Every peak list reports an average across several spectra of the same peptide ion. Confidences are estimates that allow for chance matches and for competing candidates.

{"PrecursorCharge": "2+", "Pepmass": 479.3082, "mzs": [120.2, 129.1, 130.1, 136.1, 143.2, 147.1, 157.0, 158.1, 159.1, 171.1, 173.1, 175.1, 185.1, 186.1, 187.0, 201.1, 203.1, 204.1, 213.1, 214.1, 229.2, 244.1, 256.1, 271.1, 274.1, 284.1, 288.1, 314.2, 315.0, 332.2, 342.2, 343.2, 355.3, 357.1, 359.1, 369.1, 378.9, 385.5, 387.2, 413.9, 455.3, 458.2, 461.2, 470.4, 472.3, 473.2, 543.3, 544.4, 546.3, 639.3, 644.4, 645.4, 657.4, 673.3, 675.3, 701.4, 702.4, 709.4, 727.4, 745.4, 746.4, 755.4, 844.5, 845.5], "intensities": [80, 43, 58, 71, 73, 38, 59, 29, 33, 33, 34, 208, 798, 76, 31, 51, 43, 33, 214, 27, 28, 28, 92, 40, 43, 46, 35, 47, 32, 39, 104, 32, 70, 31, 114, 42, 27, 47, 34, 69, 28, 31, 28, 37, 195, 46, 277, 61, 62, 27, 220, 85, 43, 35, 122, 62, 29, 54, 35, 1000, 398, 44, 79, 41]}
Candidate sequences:
1. LVTTAIAIR [99%]
PTMs: none; Elemental formula: C43H80N12O12; Calculated monoisotopic mass: 956.6019 Da
Marked peaks:
* 175.1 = y1
* 288.1 = y2
* 359.1 = y3
* 472.3 = y4
* 543.3 = y5
* 644.4 = y6
* 745.4 = y7
* 844.5 = y8
* 213.1 = b2
* 314.2 = b3
* 157.0 = y1-H2O
* 271.1 = y2-NH3
* 342.2 = y3-NH3
* 455.3 = y4-NH3
* 727.4 = y7-H2O
* 185.1 = a2
* 387.2 = a4
* 755.4 = a8
* 473.2 = y4 iso1
* 544.4 = y5 iso1
* 645.4 = y6 iso1
* 746.4 = y7 iso1
* 845.5 = y8 iso1

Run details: Sampled organism(s): Zea mays. The data were collected using HCD fragmentation. Fragments were measured at unit resolution, so match them within 0.5 m/z.